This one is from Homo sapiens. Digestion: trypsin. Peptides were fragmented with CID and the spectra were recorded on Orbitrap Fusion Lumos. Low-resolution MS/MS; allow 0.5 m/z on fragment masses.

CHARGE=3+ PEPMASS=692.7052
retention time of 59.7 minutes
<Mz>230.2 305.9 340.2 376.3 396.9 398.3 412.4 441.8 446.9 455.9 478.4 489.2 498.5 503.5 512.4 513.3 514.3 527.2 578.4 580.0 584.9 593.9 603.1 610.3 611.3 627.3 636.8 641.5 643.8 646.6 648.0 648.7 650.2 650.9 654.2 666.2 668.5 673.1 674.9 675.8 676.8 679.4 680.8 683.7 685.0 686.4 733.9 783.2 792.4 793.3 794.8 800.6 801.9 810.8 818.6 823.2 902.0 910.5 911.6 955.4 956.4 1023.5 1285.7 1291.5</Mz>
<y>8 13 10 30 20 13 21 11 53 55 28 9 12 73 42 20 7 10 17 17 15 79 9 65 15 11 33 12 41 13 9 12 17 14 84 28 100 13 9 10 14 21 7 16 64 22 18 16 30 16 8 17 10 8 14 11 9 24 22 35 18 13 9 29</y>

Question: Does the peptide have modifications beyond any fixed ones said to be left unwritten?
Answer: Yes, this peptide has a TMT 6/10/11-plex tag on the N-terminus, phosphorylation on S10 and a TMT 6/10/11-plex tag on K13.

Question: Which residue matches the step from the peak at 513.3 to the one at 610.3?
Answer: gap=97.0; residue=proline (P); residue mass=97.1

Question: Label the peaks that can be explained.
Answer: b8^2 at 593.9, b7-18^2 at 503.5, y3 at 610.3, b10-98^2 at 685.0, b6^2 at 455.9, b6-18^2 at 446.9, b7^2 at 512.4, y1 at 376.3, y6-98^2 at 478.4, b6 at 910.5, b4 at 686.4, b5^2 at 412.4, y4-98 at 679.4, y5-98^2 at 396.9, y2 at 513.3, b10^2 or b11-98^2 at 733.9, b9^2 at 650.2, y8-98^2 at 578.4, b8-18^2 at 584.9, y3 M+1 at 611.3, y12-98^2 at 818.6, y3^2 at 305.9, b7 at 1023.5, b9-18^2 at 641.5, y8^2 at 627.3, y6^2 at 527.2, b12-98^2 at 801.9, y4-98^2 at 340.2, y2 M+1 at 514.3

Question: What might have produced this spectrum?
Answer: [+229.1629]-ISQQHSIYIS[+79.9663]PHK[+229.1629]
Certainty: 0.99

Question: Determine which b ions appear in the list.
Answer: b4, b5, b6, b7, b8 and b9.

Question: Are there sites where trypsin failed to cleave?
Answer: None.

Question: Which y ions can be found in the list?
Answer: y1, y2, y3, y6 and y8.

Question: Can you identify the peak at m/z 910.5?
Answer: m/z: 910.5 | Ion: b6 | Description: the first 6 residues (ISQQHS), charge 1+